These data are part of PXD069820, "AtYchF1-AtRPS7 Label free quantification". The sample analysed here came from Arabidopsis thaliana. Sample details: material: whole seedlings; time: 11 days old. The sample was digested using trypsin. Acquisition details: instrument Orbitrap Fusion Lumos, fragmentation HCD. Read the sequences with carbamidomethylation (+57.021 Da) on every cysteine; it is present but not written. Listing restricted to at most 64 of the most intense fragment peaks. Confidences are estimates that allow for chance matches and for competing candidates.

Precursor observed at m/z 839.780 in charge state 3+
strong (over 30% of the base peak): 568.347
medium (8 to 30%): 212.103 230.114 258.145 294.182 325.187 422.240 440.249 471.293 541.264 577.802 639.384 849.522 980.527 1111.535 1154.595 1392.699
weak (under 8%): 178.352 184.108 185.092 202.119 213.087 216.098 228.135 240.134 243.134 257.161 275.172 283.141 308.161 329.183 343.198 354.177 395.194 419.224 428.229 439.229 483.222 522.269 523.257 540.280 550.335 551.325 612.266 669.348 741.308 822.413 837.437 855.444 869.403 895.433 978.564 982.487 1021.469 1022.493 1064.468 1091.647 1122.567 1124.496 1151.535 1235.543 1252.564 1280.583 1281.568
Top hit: QTLNTPGQAEEEKIEPLAPPVQK
Estimated confidence: 90%
Alternatives: none
PTMs: none | Elemental formula: C110H181N29O38 | Calculated monoisotopic mass: 2516.3122 Da | Backbone bonds with an ion: 10 of 22 | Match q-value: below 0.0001 | Stretches of unproven order: Q1-T2, N4-T5, P6-K13, P16-L17, P20-V21, Q22-K23
Ion assignments: 202.119 -> a2, 212.103 -> b2-H2O, 213.087 -> b2-NH3, 216.098 -> int. NT, 228.135 -> int. LN, 230.114 -> b2, 243.134 -> int. IE, 257.161 -> y2-H2O, 258.145 -> y2-NH3, 275.172 -> y2, 283.141 -> int. PGQ, 294.182 -> int. PPV, 325.187 -> b3-H2O, 329.183 -> int. TLN, 343.198 -> b3, 354.177 -> int. PGQA, 422.240 -> int. PPVQ, 439.229 -> b4-H2O, 471.293 -> y4, 483.222 -> int. PGQAE, 540.280 -> b5-H2O, 541.264 -> b5-NH3, 551.325 -> y5-NH3, 568.347 -> y5, 612.266 -> int. PGQAEE, 639.384 -> y6, 822.413 -> b8-H2O, 849.522 -> y8, 978.564 -> y9, 980.527 -> y18^2+, 1022.493 -> b10-H2O, 1091.647 -> y10, 1151.535 -> b11-H2O, 1280.583 -> b12-H2O, 1281.568 -> b12-NH3